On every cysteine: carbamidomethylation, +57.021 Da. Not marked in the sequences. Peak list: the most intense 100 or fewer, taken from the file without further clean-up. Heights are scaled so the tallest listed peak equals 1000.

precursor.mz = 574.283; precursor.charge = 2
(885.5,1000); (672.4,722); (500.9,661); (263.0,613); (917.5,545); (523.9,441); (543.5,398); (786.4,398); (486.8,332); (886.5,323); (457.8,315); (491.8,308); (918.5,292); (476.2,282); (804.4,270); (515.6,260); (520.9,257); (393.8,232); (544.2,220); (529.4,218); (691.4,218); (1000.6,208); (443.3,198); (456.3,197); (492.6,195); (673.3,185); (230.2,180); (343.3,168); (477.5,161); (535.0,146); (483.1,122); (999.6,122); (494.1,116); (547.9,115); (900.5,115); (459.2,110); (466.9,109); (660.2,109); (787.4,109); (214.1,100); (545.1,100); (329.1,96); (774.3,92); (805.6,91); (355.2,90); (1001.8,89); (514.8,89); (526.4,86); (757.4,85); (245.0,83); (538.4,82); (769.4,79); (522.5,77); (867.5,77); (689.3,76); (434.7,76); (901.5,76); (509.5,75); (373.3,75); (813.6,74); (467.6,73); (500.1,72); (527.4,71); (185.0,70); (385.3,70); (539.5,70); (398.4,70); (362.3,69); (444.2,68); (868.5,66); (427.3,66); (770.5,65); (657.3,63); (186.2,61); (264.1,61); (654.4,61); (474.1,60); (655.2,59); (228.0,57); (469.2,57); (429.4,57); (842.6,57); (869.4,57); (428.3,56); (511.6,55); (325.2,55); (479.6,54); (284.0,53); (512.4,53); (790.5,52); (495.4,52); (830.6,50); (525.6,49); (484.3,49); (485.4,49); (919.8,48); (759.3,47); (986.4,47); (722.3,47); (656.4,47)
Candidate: ASAKTNVNVDE [confident]
Modifications: none; Calculated monoisotopic mass: 1146.5517 Da; Intensity explained: 38%; Cleavages seen: 6 of 10; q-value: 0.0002; Order not fixed by the main ion series: A1-A3, K4-T5, N6-V7
Labelled peaks: 885.5 = b9; 672.4 = b7; 500.9 = b10²⁺; 263.0 = y2; 786.4 = b8; 886.5 = b9+i; 918.5 = y8; 476.2 = y4; 393.8 = b8²⁺; 1000.6 = b10; 673.3 = b7+i; 230.2 = b3; 459.2 = b5 or y4-NH3; 787.4 = b8+i; 1001.8 = b10+i; 769.4 = b8-NH3; 867.5 = b9-H2O; 689.3 = y6; 654.4 = b7-H2O

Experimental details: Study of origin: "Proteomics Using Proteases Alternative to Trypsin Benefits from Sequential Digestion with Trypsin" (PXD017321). Sample: Schizosaccharomyces pombe OY26. The sample: strain: oy26; material: whole cell lysate; extract: in-gel digest with GluC. Digestion: Glu-C. Tandem mass spectra were obtained on LTQ Orbitrap Elite by means of CID fragmentation. MS2 resolution: low (0.5 m/z tolerance).